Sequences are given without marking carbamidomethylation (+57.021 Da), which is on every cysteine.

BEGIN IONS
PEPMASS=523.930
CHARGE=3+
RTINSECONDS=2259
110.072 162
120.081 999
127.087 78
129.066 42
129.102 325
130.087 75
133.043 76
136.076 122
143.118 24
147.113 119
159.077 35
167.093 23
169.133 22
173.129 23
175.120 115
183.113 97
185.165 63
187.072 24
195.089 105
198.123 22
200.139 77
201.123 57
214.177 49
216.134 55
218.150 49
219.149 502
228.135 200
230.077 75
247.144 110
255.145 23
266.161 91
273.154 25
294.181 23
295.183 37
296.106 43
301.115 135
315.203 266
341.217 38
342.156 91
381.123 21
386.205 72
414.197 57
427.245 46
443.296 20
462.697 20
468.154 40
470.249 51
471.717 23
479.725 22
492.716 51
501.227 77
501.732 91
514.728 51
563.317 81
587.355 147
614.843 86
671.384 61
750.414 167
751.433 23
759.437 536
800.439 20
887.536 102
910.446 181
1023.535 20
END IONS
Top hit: FVADNLCYGSKPAK
Assignment confidence: 99%
Competing matches: none in contention
Theoretical neutral mass: 1568.7657 Da | Intensity explained: 59% | Bond coverage: 9 of 13 | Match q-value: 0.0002 | Protein: Uncharacterized protein (DPMN_131656, A0A9D4FRV3) | Location: 105-118 | Organism: Dreissena polymorpha | Precursor neutral mass: 1568.768 Da | Residues the ladder does not order: F1-V2, A3-N5, G9-S10
Explained peaks: 147.113 y1 | 218.150 y2 | 315.203 y3 | 443.296 y4 | 587.355 y6 | 294.181 y6 2+ | 750.414 y7 | 910.446 y8 | 1023.535 y9 | 247.144 b2 | 129.102 y1-H2O | 130.087 y1-NH3 | 200.139 y2-H2O | 201.123 y2-NH3 | 219.149 a2 | 159.077 internal-AD-CO | 187.072 internal-AD | 198.123 internal-SK-H2O | 216.134 internal-SK | 230.077 internal-DN | 255.145 internal-GSK-H2O | 273.154 internal-GSK | 301.115 internal-ADN | 381.123 internal-CYG | 414.197 internal-ADNL | 468.154 internal-CYGS | 120.081 imm F | 133.043 imm C(cam) | 136.076 imm Y
Looks chimeric with: GAVIFGHKPVSITSR (3+), giving 129.066 b2 | 175.120 y1 | 228.135 b3 | 341.217 b4 | 563.317 y5 | 759.437 y7 | 887.536 y8

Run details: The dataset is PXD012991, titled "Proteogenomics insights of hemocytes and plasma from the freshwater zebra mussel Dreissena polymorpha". The sample derives from Dreissena polymorpha. Peptides were generated by digestion with trypsin. Mass spectrometer used: Q Exactive.